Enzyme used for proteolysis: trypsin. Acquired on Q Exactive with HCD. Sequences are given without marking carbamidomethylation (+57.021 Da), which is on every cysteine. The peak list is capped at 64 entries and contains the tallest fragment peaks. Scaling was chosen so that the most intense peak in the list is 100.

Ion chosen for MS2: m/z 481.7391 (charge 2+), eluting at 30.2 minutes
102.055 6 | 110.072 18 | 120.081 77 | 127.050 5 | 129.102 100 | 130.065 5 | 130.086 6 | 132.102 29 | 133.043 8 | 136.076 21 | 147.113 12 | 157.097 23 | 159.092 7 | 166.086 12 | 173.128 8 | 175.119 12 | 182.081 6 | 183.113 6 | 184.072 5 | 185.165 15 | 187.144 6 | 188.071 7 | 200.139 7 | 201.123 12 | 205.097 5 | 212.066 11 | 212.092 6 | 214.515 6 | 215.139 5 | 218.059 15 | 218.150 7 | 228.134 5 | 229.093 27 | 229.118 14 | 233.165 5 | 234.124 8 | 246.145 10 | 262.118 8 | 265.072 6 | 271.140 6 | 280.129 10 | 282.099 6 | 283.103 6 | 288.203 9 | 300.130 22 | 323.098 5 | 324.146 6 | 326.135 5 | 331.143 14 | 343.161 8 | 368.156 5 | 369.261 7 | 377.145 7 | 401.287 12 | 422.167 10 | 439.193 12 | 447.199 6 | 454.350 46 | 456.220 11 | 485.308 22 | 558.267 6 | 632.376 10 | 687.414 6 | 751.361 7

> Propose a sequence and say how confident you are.
GVNNAFNNL (99%)

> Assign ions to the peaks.
y1 +L (132.102), y2 +N (246.145), b2 +GV (157.097), b3 +N (271.140), b5 +NA (456.220), y2-H2O (228.134), y2-NH3 (229.118), y3-NH3 (343.161), b4-NH3 (368.156), b5-NH3 (439.193), a2 (129.102), internal NNA (300.130), internal NNAF (447.199), immonium F (120.081)

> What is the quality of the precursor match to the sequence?
Referenced to the computed m/z of 481.7381, the error is +2.0 ppm.

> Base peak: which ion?
The m/z 129.102 peak is a2, meaning the first 2 residues (GV), charge 1+, minus CO.

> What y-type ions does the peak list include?
y1 and y2.